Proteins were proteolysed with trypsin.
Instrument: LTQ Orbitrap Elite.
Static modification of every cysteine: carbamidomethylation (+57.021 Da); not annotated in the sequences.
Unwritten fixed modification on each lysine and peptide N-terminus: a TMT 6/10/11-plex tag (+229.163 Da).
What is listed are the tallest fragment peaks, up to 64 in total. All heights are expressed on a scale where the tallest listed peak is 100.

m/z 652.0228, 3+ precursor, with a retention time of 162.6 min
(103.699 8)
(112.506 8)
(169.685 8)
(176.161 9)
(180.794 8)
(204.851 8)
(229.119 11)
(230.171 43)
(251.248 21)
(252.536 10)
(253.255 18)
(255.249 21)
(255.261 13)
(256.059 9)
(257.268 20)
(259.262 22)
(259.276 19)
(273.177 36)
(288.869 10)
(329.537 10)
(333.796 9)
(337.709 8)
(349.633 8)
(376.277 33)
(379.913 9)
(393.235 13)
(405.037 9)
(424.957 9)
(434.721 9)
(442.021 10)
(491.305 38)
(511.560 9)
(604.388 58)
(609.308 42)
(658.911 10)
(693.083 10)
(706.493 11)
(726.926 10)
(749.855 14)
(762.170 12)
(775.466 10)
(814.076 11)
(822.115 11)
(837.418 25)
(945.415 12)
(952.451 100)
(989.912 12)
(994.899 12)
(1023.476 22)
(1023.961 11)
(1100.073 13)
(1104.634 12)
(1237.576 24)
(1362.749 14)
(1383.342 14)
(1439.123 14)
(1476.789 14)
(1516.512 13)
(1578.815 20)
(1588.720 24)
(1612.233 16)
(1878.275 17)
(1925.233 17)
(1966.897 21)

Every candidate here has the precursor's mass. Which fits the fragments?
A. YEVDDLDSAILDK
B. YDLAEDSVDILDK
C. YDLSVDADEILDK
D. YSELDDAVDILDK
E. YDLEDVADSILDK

Choose D, YSELDDAVDILDK. In terms of matched b and y ions, the counts are 5 for A, 6 for B, 5 for C, 9 for D and 5 for E.

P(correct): 0.90
Annotated peaks: 230.171 [whole tag] | 376.277 [y1] | 393.235 [b1] | 491.305 [y2] | 604.388 [y3] | 609.308 [b3] | 837.418 [b5] | 952.451 [b6] | 1023.476 [b7] | 1237.576 [b9]